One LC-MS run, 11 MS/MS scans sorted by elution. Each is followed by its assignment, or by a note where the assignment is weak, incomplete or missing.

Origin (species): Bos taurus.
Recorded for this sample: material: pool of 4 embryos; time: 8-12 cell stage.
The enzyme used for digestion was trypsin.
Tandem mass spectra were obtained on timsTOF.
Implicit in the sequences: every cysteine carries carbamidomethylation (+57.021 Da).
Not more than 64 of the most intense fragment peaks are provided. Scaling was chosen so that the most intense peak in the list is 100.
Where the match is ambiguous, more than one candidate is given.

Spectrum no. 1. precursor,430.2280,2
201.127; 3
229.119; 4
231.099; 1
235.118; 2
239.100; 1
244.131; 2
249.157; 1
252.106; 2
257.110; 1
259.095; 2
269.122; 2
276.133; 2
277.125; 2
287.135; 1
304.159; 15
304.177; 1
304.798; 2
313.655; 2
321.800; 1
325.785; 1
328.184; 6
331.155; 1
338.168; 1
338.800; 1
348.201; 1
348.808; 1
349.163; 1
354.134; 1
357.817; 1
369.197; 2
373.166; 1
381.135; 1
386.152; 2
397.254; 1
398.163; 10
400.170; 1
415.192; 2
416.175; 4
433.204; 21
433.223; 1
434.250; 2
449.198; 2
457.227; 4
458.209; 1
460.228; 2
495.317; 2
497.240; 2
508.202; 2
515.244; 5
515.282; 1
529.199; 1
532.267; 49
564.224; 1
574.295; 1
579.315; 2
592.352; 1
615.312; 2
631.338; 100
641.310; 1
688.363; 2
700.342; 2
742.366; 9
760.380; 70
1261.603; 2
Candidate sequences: {"VEVVEER": 0.99}
PTMs: none; Cleavages seen: 5 of 6; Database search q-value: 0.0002; Taxon: Bos taurus; Measured neutral mass: 858.441 Da
Fragment annotation:
m/z 229.12: b2
m/z 287.14: y2-NH3
m/z 304.16: y2
m/z 328.18: b3
m/z 415.19: y3-H2O
m/z 416.18: y3-NH3
m/z 433.20: y3
m/z 457.23: internal EVVE
m/z 515.24: y4-NH3
m/z 532.27: y4
m/z 631.34: y5
m/z 742.37: y6-H2O
m/z 760.38: y6

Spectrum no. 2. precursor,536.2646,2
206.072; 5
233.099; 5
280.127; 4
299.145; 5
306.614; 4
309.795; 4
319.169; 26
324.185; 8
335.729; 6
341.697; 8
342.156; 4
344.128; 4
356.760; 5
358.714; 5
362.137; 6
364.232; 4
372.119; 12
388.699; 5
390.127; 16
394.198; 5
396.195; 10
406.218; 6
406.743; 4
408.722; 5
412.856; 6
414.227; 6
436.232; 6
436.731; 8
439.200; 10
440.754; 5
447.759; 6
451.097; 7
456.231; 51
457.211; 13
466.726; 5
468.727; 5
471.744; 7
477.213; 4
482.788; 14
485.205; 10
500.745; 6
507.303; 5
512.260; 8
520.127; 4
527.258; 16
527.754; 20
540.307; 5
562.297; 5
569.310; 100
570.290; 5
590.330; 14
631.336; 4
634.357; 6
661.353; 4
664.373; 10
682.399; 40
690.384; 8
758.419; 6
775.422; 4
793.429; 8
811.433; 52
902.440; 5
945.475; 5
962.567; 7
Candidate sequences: {"EMEILHSGR": 0.99}
PTMs: none; Cleavages seen: 6 of 8; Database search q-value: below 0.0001; Taxon: Bos taurus; Measured neutral mass: 1070.515 Da
Fragment annotation:
m/z 233.10: a2
m/z 319.17: y3
m/z 341.70: y6++
m/z 362.14: a3
m/z 364.23: internal ILH
m/z 372.12: b3-H2O
m/z 390.13: b3
m/z 406.22: y7++
m/z 439.20: y4-NH3
m/z 456.23: y4
m/z 471.74: y8++
m/z 485.21: b4-H2O
m/z 527.26: prec-H2O++
m/z 527.75: prec-NH3++
m/z 569.31: y5
m/z 664.37: y6-H2O
m/z 682.40: y6
m/z 793.43: y7-H2O
m/z 811.43: y7

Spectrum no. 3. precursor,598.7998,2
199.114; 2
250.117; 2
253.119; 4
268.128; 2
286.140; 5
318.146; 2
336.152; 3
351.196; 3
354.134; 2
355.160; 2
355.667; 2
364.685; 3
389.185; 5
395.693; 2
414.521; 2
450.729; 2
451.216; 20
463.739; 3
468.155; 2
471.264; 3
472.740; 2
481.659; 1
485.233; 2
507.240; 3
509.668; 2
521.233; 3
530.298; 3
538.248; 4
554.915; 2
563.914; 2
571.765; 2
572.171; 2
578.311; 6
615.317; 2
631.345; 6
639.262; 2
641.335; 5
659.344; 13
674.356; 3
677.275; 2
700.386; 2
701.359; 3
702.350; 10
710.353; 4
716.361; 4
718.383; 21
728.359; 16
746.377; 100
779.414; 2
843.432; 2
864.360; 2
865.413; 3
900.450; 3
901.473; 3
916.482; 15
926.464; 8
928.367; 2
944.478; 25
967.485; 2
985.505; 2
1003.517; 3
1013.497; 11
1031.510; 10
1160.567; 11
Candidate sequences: {"SDWILSNKSF": 0.90}
PTMs: none; Cleavages seen: 4 of 9; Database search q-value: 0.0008; Taxon: Bos taurus; Measured neutral mass: 1195.585 Da
Fragment annotation:
m/z 253.12: y2
m/z 463.74: b8-H2O++
m/z 472.74: b8++
m/z 615.32: b5
m/z 702.35: b6
m/z 916.48: a8
m/z 926.46: b8-H2O
m/z 944.48: b8
m/z 1003.52: a9
m/z 1013.50: b9-H2O
m/z 1031.51: b9

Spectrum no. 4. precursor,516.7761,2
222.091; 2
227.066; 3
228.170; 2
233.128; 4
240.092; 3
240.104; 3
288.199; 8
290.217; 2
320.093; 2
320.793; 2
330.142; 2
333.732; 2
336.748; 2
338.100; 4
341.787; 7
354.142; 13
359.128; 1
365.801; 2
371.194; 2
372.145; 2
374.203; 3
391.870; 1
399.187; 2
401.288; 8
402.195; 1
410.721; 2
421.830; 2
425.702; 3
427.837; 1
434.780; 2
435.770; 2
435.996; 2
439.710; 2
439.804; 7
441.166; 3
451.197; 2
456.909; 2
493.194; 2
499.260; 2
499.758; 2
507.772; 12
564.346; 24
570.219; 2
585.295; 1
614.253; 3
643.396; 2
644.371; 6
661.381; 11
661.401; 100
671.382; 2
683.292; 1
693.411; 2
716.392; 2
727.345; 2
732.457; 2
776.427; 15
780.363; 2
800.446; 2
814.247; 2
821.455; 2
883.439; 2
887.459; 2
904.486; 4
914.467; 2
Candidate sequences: {"QQDPYLLR": 0.99}
PTMs: none; Cleavages seen: 6 of 7; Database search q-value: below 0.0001; Taxon: Bos taurus; Measured neutral mass: 1031.538 Da
Fragment annotation:
m/z 288.20: y2
m/z 354.14: b3-H2O
m/z 372.15: b3
m/z 401.29: y3
m/z 451.20: b4-H2O
m/z 507.77: prec-H2O++
m/z 564.35: y4
m/z 614.25: b5-H2O
m/z 644.37: y5-NH3
m/z 661.40: y5
m/z 727.35: b6-H2O
m/z 776.43: y6
m/z 887.46: y7-NH3
m/z 904.49: y7

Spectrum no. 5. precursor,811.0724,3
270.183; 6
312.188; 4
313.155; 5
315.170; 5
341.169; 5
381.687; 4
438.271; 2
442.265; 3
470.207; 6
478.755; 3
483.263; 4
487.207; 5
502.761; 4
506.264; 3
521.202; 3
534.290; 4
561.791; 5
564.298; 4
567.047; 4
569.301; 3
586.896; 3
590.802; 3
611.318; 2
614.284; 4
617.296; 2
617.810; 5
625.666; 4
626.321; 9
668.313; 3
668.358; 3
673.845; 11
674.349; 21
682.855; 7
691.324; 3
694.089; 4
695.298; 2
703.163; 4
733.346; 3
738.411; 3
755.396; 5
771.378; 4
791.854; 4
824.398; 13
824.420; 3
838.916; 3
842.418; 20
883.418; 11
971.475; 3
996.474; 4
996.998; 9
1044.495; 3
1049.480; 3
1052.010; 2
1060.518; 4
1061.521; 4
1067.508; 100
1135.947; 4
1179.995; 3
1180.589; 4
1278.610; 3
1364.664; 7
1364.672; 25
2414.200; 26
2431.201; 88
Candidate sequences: {"TPIQVESSPQPSLPSGEQVEGHK": 0.90}
PTMs: none; Cleavages seen: 10 of 22; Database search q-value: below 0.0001; Taxon: Bos taurus; Measured neutral mass: 2430.195 Da
Fragment annotation:
m/z 312.19: b3
m/z 438.27: internal PIQV
m/z 569.30: y5
m/z 590.80: y11++
m/z 668.36: b6
m/z 673.85: y13-H2O++
m/z 682.86: y13++
m/z 755.40: b7
m/z 824.42: b8-H2O
m/z 838.92: y16++
m/z 842.42: b8
m/z 883.42: y8
m/z 996.47: y19++
m/z 1049.48: y10-H2O
m/z 1052.01: y20-NH3++
m/z 1060.52: y20++
m/z 1067.51: y10
m/z 1180.59: y11
m/z 1364.67: y13
m/z 2431.20: prec

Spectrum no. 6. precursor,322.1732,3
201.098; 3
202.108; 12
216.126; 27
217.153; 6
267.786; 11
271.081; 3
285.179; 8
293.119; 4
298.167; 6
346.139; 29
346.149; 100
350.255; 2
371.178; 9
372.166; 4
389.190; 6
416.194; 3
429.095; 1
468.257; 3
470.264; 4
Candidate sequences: {"MVDKEKSK": 0.55}
Measured neutral mass: 963.498 Da
Fragment annotation:
m/z 346.14: b3

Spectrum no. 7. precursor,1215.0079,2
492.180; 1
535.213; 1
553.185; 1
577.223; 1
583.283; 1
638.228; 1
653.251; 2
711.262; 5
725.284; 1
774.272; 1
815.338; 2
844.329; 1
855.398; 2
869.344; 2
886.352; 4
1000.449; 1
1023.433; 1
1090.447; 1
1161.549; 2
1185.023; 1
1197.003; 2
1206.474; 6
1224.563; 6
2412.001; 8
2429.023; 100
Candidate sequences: {"QYDTYGSAGFDPGAGSSGQSYWK": 0.60}
Measured neutral mass: 2428.001 Da
Fragment annotation:
m/z 583.28: y4
m/z 653.25: b5-H2O
m/z 711.26: b6-NH3
m/z 855.40: y7
m/z 886.35: b8
m/z 1090.45: b10
m/z 1224.56: y12
m/z 2429.02: prec

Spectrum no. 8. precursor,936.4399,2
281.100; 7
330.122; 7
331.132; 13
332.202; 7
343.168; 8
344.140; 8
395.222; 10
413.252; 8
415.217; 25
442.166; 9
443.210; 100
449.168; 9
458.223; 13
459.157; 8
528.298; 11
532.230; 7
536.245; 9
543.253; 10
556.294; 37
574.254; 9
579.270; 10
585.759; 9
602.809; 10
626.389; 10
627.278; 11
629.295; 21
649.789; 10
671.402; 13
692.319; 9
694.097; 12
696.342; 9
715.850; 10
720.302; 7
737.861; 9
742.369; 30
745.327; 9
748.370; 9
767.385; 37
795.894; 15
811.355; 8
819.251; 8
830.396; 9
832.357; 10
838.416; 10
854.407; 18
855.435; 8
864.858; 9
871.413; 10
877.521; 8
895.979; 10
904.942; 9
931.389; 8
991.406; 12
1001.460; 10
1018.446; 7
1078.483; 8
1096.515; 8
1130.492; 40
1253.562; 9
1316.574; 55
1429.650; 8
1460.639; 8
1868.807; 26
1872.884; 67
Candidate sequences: {"VDDIIWEM[Oxidation]SPSSTFTK": 0.90}
PTMs: oxidation on M8; Cleavages seen: 8 of 15; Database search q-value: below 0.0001; Taxon: Bos taurus; Measured neutral mass: 1870.865 Da
Fragment annotation:
m/z 330.12: b3
m/z 344.14: internal DDI
m/z 395.22: y3
m/z 413.25: internal IIW
m/z 415.22: a4
m/z 443.21: b4
m/z 528.30: a5
m/z 556.29: b5
m/z 649.79: y11-H2O++
m/z 742.37: b6
m/z 767.39: y7
m/z 854.41: y8
m/z 871.41: b7
m/z 1001.46: y9
m/z 1018.45: b8
m/z 1130.49: y10
m/z 1316.57: y11
m/z 1429.65: y12

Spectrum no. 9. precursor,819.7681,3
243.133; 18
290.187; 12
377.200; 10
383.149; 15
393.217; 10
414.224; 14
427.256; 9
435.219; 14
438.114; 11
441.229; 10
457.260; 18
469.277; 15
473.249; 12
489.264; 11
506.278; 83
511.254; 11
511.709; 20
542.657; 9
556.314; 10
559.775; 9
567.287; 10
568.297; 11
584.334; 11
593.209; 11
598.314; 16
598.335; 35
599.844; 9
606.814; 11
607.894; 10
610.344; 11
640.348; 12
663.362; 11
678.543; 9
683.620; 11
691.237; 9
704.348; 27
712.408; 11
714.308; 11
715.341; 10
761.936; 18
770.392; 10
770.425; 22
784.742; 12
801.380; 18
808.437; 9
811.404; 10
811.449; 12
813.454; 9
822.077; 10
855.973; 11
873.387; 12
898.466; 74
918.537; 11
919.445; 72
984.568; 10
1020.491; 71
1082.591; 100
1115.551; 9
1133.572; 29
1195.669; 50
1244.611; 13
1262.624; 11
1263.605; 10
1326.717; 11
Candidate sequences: {"DALQRSVQLAIEITTNSQEAAAK": 0.90}
PTMs: none; Cleavages seen: 10 of 22; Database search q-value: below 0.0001; Taxon: Bos taurus; Measured neutral mass: 2456.282 Da
Fragment annotation:
m/z 243.13: internal IE
m/z 377.20: b7-NH3++
m/z 441.23: b8-NH3++
m/z 457.26: internal IEIT
m/z 489.26: y5
m/z 506.28: b9++
m/z 567.29: y11++
m/z 598.34: b11++
m/z 704.35: y7
m/z 770.43: b7
m/z 801.38: y8-NH3
m/z 811.45: b15-H2O++
m/z 898.47: b8
m/z 919.45: y9
m/z 1020.49: y10
m/z 1082.59: b10
m/z 1115.55: y11-H2O
m/z 1133.57: y11
m/z 1195.67: b11
m/z 1244.61: y12-H2O
m/z 1262.62: y12

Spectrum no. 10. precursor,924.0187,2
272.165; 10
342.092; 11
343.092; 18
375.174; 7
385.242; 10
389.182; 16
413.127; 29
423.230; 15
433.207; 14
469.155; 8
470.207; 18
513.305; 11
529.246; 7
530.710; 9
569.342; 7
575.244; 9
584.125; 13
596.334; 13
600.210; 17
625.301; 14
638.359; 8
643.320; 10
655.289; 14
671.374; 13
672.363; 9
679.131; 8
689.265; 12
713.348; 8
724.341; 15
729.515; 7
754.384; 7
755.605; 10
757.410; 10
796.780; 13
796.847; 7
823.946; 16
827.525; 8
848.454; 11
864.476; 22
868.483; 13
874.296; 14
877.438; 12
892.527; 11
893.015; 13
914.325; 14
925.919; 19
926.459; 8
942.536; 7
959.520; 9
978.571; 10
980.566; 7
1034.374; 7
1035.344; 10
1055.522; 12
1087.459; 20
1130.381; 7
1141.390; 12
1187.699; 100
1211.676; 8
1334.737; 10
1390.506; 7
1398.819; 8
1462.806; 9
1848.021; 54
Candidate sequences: {"IASLQM[Oxidation]PLLNLYLDVK": 0.90}
PTMs: oxidation on M6; Cleavages seen: 5 of 15; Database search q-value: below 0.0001; Taxon: Bos taurus; Measured neutral mass: 1846.023 Da
Fragment annotation:
m/z 272.17: b3
m/z 385.24: b4
m/z 389.18: internal LQM[Oxidation]
m/z 513.31: b5
m/z 643.32: b6-NH3
m/z 864.48: y7
m/z 1187.70: y10
m/z 1334.74: y11
m/z 1462.81: y12

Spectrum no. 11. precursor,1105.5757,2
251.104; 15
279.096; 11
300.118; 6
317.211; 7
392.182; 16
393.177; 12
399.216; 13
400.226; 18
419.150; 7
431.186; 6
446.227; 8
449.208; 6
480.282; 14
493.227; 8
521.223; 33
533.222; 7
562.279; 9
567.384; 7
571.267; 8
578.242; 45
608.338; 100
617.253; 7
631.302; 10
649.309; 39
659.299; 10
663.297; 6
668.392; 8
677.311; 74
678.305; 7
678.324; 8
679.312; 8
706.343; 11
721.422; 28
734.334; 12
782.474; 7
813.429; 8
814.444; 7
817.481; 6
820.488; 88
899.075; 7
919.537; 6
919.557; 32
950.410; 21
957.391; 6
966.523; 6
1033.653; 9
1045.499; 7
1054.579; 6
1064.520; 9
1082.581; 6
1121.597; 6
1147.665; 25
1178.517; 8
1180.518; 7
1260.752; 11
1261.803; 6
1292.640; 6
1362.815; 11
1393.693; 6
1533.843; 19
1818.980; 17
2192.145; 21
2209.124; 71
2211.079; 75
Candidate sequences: {"DYLEGVGDTLDLVVIGAYLGK": 0.99}
PTMs: none; Cleavages seen: 14 of 20; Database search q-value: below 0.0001; Taxon: Bos taurus; Measured neutral mass: 2209.137 Da
Fragment annotation:
m/z 251.10: a2
m/z 279.10: b2
m/z 392.18: b3
m/z 480.28: y4
m/z 493.23: a4
m/z 521.22: b4
m/z 578.24: b5
m/z 608.34: y6
m/z 659.30: b6-H2O
m/z 677.31: b6
m/z 706.34: a7
m/z 721.42: y7
m/z 734.33: b7
m/z 820.49: y8
m/z 919.56: y9
m/z 950.41: b9
m/z 1147.67: y11
m/z 1178.52: b11
m/z 1260.75: y12
m/z 1533.84: y15
m/z 1818.98: y18